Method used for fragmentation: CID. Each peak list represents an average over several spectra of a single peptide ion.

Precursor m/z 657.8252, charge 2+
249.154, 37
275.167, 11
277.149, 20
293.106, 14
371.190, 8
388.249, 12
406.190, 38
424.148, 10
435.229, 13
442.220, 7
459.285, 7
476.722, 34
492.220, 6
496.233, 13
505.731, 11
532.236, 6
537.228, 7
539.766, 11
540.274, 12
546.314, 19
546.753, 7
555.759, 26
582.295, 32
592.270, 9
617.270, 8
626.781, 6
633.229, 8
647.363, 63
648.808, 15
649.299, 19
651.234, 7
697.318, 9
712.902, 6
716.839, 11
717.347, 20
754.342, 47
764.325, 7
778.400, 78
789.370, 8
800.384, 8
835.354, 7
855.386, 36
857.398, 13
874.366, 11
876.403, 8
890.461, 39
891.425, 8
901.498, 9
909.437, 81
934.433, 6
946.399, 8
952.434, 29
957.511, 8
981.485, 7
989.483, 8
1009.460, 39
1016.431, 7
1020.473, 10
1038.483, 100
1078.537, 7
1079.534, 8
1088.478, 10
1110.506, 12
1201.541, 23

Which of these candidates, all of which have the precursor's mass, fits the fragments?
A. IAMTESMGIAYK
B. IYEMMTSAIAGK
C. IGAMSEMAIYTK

The answer is B. Matched b and y ions: 3 for A, 12 for B and 1 for C.

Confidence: 99%
Annotation:
249.154  a2
275.167  y3
277.149  b2
293.106  internal YE
388.249  y4
406.190  b3
424.148  internal YEM
459.285  y5
537.228  b4
546.314  y6
592.270  y11-H2O^2
647.363  y7
648.808  precursor-H2O^2
649.299  precursor-NH3^2
778.400  y8
891.425  y9-H2O
909.437  y9
1020.473  y10-H2O
1038.483  y10
1201.541  y11